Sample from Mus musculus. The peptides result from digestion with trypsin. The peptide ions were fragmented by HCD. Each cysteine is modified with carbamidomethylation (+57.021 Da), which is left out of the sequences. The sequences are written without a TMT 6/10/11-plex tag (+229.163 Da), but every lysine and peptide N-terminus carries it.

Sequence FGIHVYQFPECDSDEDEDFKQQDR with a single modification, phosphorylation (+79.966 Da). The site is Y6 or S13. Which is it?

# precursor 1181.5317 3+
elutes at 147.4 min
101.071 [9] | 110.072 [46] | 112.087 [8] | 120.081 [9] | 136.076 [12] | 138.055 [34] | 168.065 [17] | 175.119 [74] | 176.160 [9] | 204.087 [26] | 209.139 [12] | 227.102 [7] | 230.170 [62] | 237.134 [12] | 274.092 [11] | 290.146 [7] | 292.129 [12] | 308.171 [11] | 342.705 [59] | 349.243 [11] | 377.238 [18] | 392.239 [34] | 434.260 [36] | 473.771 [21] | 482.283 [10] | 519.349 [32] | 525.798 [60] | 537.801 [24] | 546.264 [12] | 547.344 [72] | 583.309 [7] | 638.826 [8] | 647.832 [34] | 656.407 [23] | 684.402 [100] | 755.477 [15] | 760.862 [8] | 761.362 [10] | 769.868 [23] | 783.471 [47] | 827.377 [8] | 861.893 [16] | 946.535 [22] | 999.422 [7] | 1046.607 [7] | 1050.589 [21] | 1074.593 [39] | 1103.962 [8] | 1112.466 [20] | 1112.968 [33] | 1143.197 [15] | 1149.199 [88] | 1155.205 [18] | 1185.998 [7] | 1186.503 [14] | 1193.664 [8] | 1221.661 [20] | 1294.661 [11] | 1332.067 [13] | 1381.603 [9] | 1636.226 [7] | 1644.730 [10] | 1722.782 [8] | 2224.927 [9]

Modification at S13 explains b_7²⁺ at 537.801, b_6 at 946.535 and b_7 at 1074.593; modification at Y6 does not. Site: S13. Peptide: FGIHVYQFPECDS(ph)DEDEDFKQQDR.

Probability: 0.99
Identified fragments:
175.119,y_1 +R
290.146,y_2 +D
546.264,y_4 +QQ
1050.589,y_6 +FK
525.798,y_6²⁺
583.309,y_7²⁺ +D
1294.661,y_8 +E
647.832,y_8²⁺
769.868,y_10²⁺ +ED
827.377,y_11²⁺ +D
377.238,b_1 +F
434.260,b_2 +G
547.344,b_3 +I
684.402,b_4 +H
342.705,b_4²⁺
783.471,b_5 +V
392.239,b_5²⁺
946.535,b_6 +Y
473.771,b_6²⁺
1074.593,b_7 +Q
537.801,b_7²⁺
1221.661,b_8 +F
638.826,y_8-H2O²⁺
760.862,y_10-H2O²⁺
861.893,y_12-H3PO4²⁺
999.422,y_14-H3PO4²⁺
1112.466,y_16-H3PO4²⁺
1185.998,y_17-H3PO4²⁺
349.243,a_1
519.349,a_3
656.407,a_4
755.477,a_5
1193.664,a_8
209.139,HV-CO internal
227.102,PE internal
237.134,HV internal
292.129,YQ internal
308.171,GIH internal
101.071,imm(Q)
110.072,imm(H)
112.087,imm(R-NH3)
120.081,imm(F)
136.076,imm(Y)
230.170,whole tag
761.362,y_10-H2O²⁺ 13C
1112.968,y_16-H3PO4²⁺ 13C
1186.503,y_17-H3PO4²⁺ 13C